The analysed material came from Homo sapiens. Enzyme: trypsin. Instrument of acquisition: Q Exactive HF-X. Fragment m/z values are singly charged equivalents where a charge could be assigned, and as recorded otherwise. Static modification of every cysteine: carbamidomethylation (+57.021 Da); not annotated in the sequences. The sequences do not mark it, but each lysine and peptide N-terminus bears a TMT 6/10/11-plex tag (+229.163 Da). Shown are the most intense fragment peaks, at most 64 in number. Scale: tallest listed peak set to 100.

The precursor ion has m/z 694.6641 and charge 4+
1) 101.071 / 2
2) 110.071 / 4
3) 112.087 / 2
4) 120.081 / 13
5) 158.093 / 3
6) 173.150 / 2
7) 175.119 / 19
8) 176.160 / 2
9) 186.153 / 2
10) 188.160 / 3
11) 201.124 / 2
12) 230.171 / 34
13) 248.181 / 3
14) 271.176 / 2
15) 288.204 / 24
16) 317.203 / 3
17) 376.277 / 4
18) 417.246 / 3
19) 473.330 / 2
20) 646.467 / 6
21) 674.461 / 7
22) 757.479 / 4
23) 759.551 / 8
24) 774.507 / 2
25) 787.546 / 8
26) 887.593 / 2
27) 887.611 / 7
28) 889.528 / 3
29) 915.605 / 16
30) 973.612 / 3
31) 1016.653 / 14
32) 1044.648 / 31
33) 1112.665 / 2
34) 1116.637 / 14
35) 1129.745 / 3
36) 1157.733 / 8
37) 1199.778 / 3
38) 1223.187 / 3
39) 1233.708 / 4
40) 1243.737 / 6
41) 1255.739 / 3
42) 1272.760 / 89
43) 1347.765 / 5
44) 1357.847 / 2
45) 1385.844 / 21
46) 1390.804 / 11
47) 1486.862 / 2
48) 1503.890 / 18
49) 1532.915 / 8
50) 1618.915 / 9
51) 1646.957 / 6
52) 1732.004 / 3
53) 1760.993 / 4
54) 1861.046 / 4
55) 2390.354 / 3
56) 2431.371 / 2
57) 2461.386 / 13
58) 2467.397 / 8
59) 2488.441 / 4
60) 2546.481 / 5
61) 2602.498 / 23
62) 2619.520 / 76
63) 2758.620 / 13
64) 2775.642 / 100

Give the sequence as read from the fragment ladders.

A precursor at m/z 694.6641 with charge 4+ means a neutral mass of 2774.627 Da.

y series, read from the C-terminus, starting from water plus a proton (19.018):
y1 175.119: +156.101 = R
y2 288.204: +113.085 = L/I
y3 417.246: +129.042 = E
y4 774.507: +357.261 = K(+229.16)
y5 887.593: +113.086 = L/I
y ion 1243.737: +356.144 = an unread stretch
y ion 1390.804: +147.067 = F
y ion 1503.890: +113.086 = L/I
y ion 1618.915: +115.025 = D
y ion 1732.004: +113.089 = L/I
y ion 1861.046: +129.042 = E
Last y ion to MH+: 914.59 = an unread stretch

b series (read from the N-terminus; start 1.007, a proton):
b1 317.203: +316.196 = S with the terminal +229.16
b2 674.461: +357.258 = K(+229.16)
b3 787.546: +113.085 = L/I
b4 915.605: +128.059 = Q
b5 1044.648: +129.043 = E
b6 1157.733: +113.085 = L/I
b7 1272.760: +115.027 = D
b8 1385.844: +113.084 = L/I
b9 1532.915: +147.071 = F
b10 1646.957: +114.042 = N
b11 1760.993: +114.036 = N
b ion 2488.441: +727.448 = an unread stretch
Subtracting water and the last b ion from MH+: 269.18 = a gap that may be L/I + R (this step gives no order)

The complement of y 887.593 lies 128.06 from b 1760.993: Q

Sequence matched: SKLQEIDIFNNQLKELR (theoretical mass 2774.626 Da). Caveat: nothing in these steps tells L from I.

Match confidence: 0.99
Peak identities:
- 101.071: imm. Q
- 112.087: imm. R-NH3
- 120.081: imm. F
- 158.093: y1-NH3
- 175.119: y1
- 230.171: tag ion
- 271.176: y2-NH3
- 288.204: y2
- 317.203: b1
- 417.246: y3
- 646.467: a2
- 674.461: b2
- 757.479: y4-NH3
- 759.551: a3
- 774.507: y4
- 787.546: b3
- 887.593: y5
- 887.611: a4
- 915.605: b4
- 1016.653: a5
- 1044.648: b5
- 1112.665: y7-NH3
- 1129.745: a6
- 1157.733: b6
- 1243.737: y8
- 1255.739: b7-NH3
- 1272.760: b7
- 1357.847: a8
- 1385.844: b8
- 1390.804: y9
- 1486.862: y10-NH3
- 1503.890: y10
- 1532.915: b9
- 1618.915: y11
- 1646.957: b10
- 1732.004: y12
- 1760.993: b11
- 1861.046: y13
- 2488.441: b15
- 2775.642: p